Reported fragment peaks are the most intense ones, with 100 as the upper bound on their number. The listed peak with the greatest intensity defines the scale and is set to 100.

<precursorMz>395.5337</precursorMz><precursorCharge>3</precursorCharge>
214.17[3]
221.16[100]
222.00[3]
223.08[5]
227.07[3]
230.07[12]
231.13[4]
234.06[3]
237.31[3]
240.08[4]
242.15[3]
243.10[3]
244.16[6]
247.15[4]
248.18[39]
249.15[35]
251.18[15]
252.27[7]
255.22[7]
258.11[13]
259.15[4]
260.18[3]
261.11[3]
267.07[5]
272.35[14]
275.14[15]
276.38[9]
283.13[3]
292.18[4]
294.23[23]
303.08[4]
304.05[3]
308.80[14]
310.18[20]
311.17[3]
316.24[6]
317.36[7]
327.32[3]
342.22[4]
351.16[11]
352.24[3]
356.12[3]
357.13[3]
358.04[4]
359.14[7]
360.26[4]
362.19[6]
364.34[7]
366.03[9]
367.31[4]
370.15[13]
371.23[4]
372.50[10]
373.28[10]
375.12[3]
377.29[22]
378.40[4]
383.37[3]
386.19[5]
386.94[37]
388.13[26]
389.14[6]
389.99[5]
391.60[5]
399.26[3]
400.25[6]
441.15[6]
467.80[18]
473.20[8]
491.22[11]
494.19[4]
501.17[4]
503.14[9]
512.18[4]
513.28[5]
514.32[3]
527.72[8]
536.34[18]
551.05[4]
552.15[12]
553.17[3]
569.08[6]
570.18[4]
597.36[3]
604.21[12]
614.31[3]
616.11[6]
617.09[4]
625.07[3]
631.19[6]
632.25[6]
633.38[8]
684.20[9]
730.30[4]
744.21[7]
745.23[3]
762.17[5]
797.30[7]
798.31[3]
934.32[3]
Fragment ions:
221.16	y3++
310.18	y2+
467.80	y7++
536.34	y8++
251.18	b2+ or b4++
308.80	b5++
370.15	b3-H2O+
372.50	b6++
684.20	y5+
797.30	y6+
441.15	y3+
371.23	b3-H2O+ M+1
501.17	b4+
934.32	y7+
798.31	y6+ M+1
Proposed sequence: LHHIDQMYK
Confidence: almost certain, 99%
Close rivals: none found
Modified residues: none
Formula: C53H81N15O14S
Mass error: -1.3 ppm
Bonds covered: 7 of 8
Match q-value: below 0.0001
Observed mass: 1183.579 Da

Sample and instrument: Sample species: Bacillus subtilis subsp. subtilis NCIB 3610 = ATCC 6051 = DSM 10. Time-resolved study of metabolic remodeling during pellicle biofilm development in Bacillus subtilis, combining metabolomics, transcriptomics and proteomics. Biofilm cells were sampled at time points from 8 to 32 hours of growth; these runs are proteomic analyses of late biofilm time points. Proteins were cut into peptides with trypsin. Which fragmentation method? HCD. The fragment scans are low resolution (about ±0.5 m/z).